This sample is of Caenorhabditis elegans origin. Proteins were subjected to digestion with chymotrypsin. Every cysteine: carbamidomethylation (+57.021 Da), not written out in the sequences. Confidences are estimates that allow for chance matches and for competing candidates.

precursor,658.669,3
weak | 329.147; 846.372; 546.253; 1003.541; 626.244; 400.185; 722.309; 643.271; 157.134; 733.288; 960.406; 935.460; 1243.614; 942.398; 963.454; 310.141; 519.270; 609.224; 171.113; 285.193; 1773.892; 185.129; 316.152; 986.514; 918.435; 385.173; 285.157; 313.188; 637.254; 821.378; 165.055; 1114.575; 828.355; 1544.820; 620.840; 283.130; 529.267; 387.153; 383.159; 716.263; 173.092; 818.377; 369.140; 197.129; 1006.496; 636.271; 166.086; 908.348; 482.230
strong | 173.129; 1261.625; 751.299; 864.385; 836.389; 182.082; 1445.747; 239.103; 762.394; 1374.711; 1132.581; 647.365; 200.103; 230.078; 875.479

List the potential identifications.
SIDNVAIEEQIDKTRGW
Reliability: 99%

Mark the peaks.
a2	173.13
int. NVA	285.16
b3	316.15
int. DNV	329.15
int. EEQ-18	369.14
int. EEQ	387.15
int. DNVA	400.19
y4	519.27
b5	529.27
y5	647.37
y6	762.39
y7	875.48
y8-17	986.51
y8	1003.54
y9-18	1114.58
y9	1132.58
y10-18	1243.61
y10	1261.63
y11	1374.71
y12	1445.75
y13	1544.82
y15	1773.89

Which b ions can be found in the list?
b3 and b5.